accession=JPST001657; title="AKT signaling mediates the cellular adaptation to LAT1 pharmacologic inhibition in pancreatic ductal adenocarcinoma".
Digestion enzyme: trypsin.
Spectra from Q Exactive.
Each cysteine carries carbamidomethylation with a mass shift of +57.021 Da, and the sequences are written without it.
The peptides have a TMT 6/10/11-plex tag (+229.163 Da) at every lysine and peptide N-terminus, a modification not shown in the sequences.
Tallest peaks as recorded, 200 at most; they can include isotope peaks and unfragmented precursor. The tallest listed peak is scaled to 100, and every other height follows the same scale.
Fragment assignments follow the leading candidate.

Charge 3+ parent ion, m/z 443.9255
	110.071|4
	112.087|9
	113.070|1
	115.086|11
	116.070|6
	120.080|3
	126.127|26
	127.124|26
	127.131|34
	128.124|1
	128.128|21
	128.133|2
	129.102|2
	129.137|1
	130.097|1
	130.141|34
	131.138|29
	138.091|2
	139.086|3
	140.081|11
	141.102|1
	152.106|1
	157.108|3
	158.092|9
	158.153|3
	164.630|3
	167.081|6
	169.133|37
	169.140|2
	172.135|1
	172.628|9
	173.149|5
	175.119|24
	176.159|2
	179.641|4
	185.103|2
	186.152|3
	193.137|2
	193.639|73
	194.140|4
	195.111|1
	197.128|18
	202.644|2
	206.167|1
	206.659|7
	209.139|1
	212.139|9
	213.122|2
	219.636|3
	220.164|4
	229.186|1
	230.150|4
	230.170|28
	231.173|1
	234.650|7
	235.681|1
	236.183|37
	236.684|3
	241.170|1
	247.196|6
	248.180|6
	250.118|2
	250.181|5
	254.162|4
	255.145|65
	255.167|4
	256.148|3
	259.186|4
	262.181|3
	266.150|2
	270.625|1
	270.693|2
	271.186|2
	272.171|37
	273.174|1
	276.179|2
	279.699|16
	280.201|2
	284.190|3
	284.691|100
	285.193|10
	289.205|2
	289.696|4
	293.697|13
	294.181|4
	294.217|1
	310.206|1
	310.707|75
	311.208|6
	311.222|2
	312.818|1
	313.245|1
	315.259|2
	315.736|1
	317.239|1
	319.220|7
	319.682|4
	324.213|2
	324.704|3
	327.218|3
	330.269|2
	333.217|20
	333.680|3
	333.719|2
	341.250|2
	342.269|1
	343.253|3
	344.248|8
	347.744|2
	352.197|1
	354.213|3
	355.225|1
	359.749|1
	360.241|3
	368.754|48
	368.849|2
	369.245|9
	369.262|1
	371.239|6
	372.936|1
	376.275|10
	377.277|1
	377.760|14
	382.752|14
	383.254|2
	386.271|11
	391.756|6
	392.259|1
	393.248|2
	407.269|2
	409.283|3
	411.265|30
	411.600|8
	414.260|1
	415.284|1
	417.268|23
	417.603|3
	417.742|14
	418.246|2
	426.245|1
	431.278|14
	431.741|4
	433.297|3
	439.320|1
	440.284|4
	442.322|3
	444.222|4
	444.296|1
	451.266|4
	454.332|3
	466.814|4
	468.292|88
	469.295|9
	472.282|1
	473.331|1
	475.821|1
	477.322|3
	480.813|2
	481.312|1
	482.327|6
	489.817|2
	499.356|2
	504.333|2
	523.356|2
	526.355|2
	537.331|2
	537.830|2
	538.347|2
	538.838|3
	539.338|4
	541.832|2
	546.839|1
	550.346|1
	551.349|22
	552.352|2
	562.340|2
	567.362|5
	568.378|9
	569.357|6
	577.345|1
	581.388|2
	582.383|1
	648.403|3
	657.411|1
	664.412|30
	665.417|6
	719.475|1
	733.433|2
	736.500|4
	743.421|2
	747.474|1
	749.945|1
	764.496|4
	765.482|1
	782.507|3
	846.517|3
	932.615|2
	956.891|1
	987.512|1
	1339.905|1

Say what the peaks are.
immonium R-17 112.087, reporter 126.127, reporter 127.124, reporter 127.131, reporter 128.124, reporter 128.128, reporter 128.133, reporter 129.137, reporter 130.141, reporter 131.138, y1-18 157.108, y1-17 158.092, PV-28 internal 169.133, y1 175.119, b1^2 193.639, b1^2 13C 194.140, PV internal 197.128, intact tag 230.170, intact tag 13C 231.173, y4^2 234.650, b2^2 250.181, y2-18 254.162, y2-17 255.145, y2-17 13C 256.148, y2 272.171, y2 13C 273.174, b3-98^2 284.691, b3-98^2 13C 285.193, PVP internal 294.181, b4-98^2 333.217, b3^2 333.680, b4-98^2 13C 333.719, y3-17 354.213, y3 371.239, b5-98^2 382.752, b5-98^2 13C 383.254, b1 386.271, PVPV internal 393.248, p-98^3 411.265, p-98^3 13C 411.600, b6-98^2 431.278, b5^2 431.741, y4-17 451.266, y4 468.292, y4 13C 469.295, b7-98^2 480.813, b7-98^2 13C 481.312, b2-17 482.327, b2 499.356, y5 567.362, b3-98 568.378, y6 664.412, y6 13C 665.417, y7-98 733.433, b5-98 764.496, y8-98 846.517

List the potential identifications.
RLS(+79.97)PVPVPR - high

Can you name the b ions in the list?
b1, b2, b3 and b5.

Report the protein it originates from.
RNA-binding protein Raly (RALY, Q9UKM9), residues 133 to 141.